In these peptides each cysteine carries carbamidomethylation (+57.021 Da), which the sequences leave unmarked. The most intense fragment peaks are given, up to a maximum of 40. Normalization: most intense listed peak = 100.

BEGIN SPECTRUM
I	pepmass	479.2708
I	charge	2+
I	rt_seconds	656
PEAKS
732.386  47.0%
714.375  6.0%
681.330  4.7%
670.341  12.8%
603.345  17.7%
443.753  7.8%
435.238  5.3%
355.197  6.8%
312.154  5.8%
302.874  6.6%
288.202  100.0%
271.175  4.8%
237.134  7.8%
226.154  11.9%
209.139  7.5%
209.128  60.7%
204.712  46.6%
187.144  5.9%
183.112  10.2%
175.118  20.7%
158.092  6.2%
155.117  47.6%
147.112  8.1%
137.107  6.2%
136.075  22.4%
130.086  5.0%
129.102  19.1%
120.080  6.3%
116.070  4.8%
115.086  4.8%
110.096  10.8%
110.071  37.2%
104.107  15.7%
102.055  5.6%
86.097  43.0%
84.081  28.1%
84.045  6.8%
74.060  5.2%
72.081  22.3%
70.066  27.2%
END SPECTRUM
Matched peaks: y(1)+ +R = 175.12, y(2)+ +L = 288.20, y(5)+ +SLD = 603.35, y(6)+ +E = 732.39, b(2)+ +[+26.0157]-AK = 226.15, b(3)+ +E = 355.20, b(6)+ +SLD = 670.34, y(1)-NH3+ = 158.09, y(2)-NH3+ = 271.18, y(6)-H2O+ = 714.38, b(2)-NH3+ = 209.13, a(1)+ = 70.07, imm E-H2O = 84.05, imm K-NH3 = 84.08, imm L/I = 86.10, imm E = 102.06
Proposed peptide: [+26.0157]-AKESLDLR
Certainty: 80%
Runners-up: something else (20%)

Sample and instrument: Source organism: Mus musculus. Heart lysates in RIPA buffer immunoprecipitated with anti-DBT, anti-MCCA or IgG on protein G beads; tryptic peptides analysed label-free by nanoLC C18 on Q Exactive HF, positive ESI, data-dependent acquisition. Recorded for this sample: genotype: wild type; treatment: anti-MCCA antibody pull-down. Peptides were generated by digestion with trypsin. Ions fragmented via HCD.